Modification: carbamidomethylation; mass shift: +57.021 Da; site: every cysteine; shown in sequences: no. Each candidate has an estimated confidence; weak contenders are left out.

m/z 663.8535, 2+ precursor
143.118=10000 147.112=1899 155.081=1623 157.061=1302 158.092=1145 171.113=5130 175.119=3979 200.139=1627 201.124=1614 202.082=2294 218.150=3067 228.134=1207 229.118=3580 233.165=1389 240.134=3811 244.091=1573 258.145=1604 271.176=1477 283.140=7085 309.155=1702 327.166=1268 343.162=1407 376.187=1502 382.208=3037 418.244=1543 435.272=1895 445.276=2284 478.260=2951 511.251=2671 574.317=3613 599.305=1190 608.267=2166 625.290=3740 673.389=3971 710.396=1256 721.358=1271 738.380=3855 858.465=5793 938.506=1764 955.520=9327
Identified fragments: 143.118 [a2]; 147.112 [y1]; 155.081 [internal PG]; 171.113 [b2]; 200.139 [y2-18]; 201.124 [y2-17]; 202.082 [internal SN]; 218.150 [y2]; 228.134 [internal QV]; 229.118 [internal VE]; 240.134 [b3-18]; 244.091 [internal EN]; 258.145 [b3]; 283.140 [internal PGQ]; 343.162 [internal VEN]; 382.208 [internal PGQV]; 445.276 [y4]; 478.260 [y9^2]; 511.251 [internal PGQVE]; 574.317 [y5]; 625.290 [internal PGQVEN]; 673.389 [y6]; 858.465 [y8]; 955.520 [y9]
Best match: GLSNPGQVENIAK [confident, 99%]
PTMs: none | Elemental formula: C56H95N17O20 | Intensity explained: 75% | Taxon: Madurella mycetomatis | Observed mass: 1325.692 Da | Termini: one end was not made by the enzyme | Order not shown by the fragments: G1-L2, G6-Q7, N10-I11

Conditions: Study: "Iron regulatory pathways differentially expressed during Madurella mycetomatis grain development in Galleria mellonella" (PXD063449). This one is from Madurella mycetomatis. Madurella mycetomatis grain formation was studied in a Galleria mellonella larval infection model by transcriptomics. Sample details: strain: MM55; material: mycelia; treatment: iron limitation; time: 7 days; medium: iron-deplete yeast nitrogen base with glucose and glutamine, pH 6.5; extract: SDS lysate, FASP tryptic digest. Proteolytic enzyme: trypsin. Mass spectrometer Q Exactive, fragmentation HCD.